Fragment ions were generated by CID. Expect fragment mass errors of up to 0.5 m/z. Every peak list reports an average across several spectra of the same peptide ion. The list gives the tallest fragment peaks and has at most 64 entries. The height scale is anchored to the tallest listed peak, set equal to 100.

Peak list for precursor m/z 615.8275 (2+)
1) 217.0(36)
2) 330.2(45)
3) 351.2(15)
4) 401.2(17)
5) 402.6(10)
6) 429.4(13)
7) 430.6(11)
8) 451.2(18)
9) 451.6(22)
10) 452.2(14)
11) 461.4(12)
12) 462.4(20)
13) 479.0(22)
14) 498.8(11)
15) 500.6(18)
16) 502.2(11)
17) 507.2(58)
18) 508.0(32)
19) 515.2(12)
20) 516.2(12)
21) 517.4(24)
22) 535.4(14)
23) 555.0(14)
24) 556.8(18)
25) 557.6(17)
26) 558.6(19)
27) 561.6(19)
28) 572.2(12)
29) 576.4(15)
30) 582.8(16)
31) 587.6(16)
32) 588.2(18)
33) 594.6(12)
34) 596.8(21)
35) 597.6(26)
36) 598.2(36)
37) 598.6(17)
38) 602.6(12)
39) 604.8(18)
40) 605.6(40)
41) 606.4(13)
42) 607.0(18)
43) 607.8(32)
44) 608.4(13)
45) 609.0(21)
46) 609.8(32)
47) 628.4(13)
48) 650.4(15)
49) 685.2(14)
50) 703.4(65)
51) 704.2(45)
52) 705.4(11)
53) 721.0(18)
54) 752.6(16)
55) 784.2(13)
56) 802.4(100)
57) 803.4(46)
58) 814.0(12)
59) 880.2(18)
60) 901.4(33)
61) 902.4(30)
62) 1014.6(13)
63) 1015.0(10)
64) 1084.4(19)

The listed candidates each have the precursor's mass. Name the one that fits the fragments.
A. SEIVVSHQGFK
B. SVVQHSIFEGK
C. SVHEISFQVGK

Candidate A.

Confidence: secure, 99%
Labelled peaks: 217.0: b2 | 330.2: b3 | 351.2: y3 | 401.2: a4 | 451.2: y8++ | 479.0: y4 | 572.2: y10++ | 607.0: prec-H2O++ | 607.8: prec-NH3++ | 703.4: y6 | 802.4: y7 | 803.4: y7 isotope | 880.2: b8 | 901.4: y8 | 1014.6: y9 | 1084.4: b10